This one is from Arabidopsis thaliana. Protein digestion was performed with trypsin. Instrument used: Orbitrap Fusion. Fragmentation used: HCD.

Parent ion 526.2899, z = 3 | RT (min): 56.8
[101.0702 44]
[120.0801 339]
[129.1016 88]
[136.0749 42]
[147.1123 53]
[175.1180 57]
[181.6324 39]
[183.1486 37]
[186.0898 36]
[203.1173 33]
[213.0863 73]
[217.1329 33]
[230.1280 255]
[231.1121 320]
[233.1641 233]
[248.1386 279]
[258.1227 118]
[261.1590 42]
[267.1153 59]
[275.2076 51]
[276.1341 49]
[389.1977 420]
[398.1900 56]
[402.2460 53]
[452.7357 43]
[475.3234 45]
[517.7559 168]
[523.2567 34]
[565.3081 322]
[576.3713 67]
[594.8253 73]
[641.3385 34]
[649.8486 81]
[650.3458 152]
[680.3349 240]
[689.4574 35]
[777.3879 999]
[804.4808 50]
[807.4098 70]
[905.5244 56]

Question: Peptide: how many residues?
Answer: A total of 14 residues.

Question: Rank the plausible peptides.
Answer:
* FLQGPETDLTTVKK 99%

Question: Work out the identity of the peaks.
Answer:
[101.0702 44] [Imm-Q]
[120.0801 339] [Imm-F]
[129.1016 88] [y1-H2O]
[136.0749 42] [?]
[147.1123 53] [y1]
[175.1180 57] [?]
[181.6324 39] [?]
[183.1486 37] [?]
[186.0898 36] [?]
[203.1173 33] [?]
[213.0863 73] [?]
[217.1329 33] [?]
[230.1280 255] [?]
[231.1121 320] [?]
[233.1641 233] [a2]
[248.1386 279] [?]
[258.1227 118] [?]
[261.1590 42] [b2]
[267.1153 59] [?]
[275.2076 51] [y2]
[276.1341 49] [?]
[389.1977 420] [?]
[398.1900 56] [?]
[402.2460 53] [?]
[452.7357 43] [?]
[475.3234 45] [y4]
[517.7559 168] [?]
[523.2567 34] [?]
[565.3081 322] [?]
[576.3713 67] [y5]
[594.8253 73] [y11(2+)]
[641.3385 34] [?]
[649.8486 81] [y12-H2O(2+)]
[650.3458 152] [y12-NH3(2+)]
[680.3349 240] [?]
[689.4574 35] [y6]
[777.3879 999] [?]
[804.4808 50] [y7]
[807.4098 70] [?]
[905.5244 56] [y8]

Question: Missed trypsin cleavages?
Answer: Total missed: 1 (after K13).

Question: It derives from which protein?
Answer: Phototropin-1 (PHOT1, O48963), residues 514 to 527; it is shared, with other genes numbering 3.